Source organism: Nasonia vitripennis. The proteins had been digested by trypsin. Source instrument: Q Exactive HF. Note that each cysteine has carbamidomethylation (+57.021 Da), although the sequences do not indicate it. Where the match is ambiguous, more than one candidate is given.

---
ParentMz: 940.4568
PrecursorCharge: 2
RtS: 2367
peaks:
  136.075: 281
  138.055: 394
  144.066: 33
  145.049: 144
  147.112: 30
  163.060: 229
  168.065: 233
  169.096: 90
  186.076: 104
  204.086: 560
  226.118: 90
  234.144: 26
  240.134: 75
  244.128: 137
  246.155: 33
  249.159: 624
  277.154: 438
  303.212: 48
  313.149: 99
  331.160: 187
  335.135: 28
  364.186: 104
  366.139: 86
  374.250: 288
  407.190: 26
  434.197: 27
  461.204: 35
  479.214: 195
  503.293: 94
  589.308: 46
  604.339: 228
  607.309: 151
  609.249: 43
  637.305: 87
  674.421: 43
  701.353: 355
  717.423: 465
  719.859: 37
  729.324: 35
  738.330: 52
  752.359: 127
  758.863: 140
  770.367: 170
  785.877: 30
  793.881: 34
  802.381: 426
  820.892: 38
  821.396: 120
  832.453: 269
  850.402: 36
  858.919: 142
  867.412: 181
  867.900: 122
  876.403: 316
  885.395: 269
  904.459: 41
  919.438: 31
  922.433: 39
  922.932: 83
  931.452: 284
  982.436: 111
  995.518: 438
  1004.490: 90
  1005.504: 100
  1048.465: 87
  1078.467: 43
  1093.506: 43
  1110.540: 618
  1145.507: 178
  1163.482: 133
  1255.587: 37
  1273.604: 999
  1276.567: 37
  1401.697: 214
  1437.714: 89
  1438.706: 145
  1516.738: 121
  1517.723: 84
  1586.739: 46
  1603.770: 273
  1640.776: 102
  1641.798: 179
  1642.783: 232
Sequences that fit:
- YLSDKYDYDITEARK (99%)
Modifications: none
Error: -0.5 ppm
Share of listed intensity explained: 66%
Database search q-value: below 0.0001
Protein match: Tr-type G domain-containing protein (A0A7M7G7I0)
Location: 620-634
Precursor neutral mass: 1878.899 Da
Annotated peaks: 1273.604 [y10], 249.159 [a2], 1110.540 [y9], 717.423 [y6], 277.154 [b2], 995.518 [y8], 802.381 [y13^2+], 701.353 [y11^2+], 374.250 [y3], 931.452 [p-H2O^2+], 136.075 [immonium Y], 1603.770 [y13], 885.395 [b7], 832.453 [y7], 604.339 [y5], 1401.697 [y11], 479.214 [b4], 331.160 [int(SDK)], 867.412 [b14^2+], 770.367 [b6], 607.309 [b5], 858.919 [y14^2+], 758.863 [y12^2+], 244.128 [int(DK)], 1163.482 [b9], 752.359 [b6-H2O], 1516.738 [y12], 364.186 [b3], 313.149 [int(SDK-H2O)], 503.293 [y4], 637.305 [y10^2+], 1048.465 [b8], 303.212 [y2], 1586.739 [y13-NH3], 1093.506 [y9-NH3], 1255.587 [y10-H2O], 1276.567 [b10], 850.402 [y14-NH3^2+], 461.204 [b4-H2O], 793.881 [y13-NH3^2+], 147.112 [y1], 434.197 [b7-H2O^2+], 407.190 [int(DKY)]